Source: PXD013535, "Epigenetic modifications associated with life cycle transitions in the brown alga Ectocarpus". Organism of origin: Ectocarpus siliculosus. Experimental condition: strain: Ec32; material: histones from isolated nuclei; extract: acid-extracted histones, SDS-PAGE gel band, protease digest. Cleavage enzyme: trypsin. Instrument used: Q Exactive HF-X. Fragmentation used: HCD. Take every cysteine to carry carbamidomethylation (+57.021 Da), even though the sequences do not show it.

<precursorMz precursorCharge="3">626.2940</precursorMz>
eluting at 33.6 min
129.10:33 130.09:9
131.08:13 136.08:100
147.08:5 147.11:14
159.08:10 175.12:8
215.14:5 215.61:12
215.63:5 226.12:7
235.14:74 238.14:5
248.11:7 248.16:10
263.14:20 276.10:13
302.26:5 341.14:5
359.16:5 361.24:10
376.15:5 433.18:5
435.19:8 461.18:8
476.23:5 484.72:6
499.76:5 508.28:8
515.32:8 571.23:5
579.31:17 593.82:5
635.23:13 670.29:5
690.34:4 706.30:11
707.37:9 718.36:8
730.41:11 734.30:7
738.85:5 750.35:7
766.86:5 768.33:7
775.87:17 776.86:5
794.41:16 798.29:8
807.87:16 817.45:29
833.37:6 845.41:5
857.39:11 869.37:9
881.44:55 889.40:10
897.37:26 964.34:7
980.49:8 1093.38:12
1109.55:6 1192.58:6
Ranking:
* VYDDKM[Oxidation]EVSSQAM[Oxidation]LTK, confident
Calculated monoisotopic mass: 1875.8594 Da
Precursor mass error: +0.4 ppm
Species: Ectocarpus siliculosus
Precursor neutral mass: 1875.860 Da
Residues the ladder does not order: D4-M6
Labelled peaks: 129.10 (y1-18) | 130.09 (y1-17) | 136.08 (imm(Y)) | 147.11 (y1) | 215.14 (internal LT) | 235.14 (a2) | 248.16 (y2) | 263.14 (b2) | 359.16 (internal DDK) | 361.24 (y3) | 376.15 (b6-17^2) | 508.28 (y4) | 515.32 (y5-64) | 579.31 (y5) | 690.34 (y6-17) | 707.37 (y6) | 718.36 (y13-64^2) | 730.41 (y7-64) | 750.35 (y13^2) | 768.33 (b6) | 775.87 (y14-64^2) | 794.41 (y7) | 807.87 (y14^2) | 817.45 (y8-64) | 833.37 (b7-64) | 869.37 (a7) | 881.44 (y8) | 889.40 (y15^2) | 897.37 (b7) | 980.49 (y9) | 1109.55 (y10) | 1192.58 (y11-64)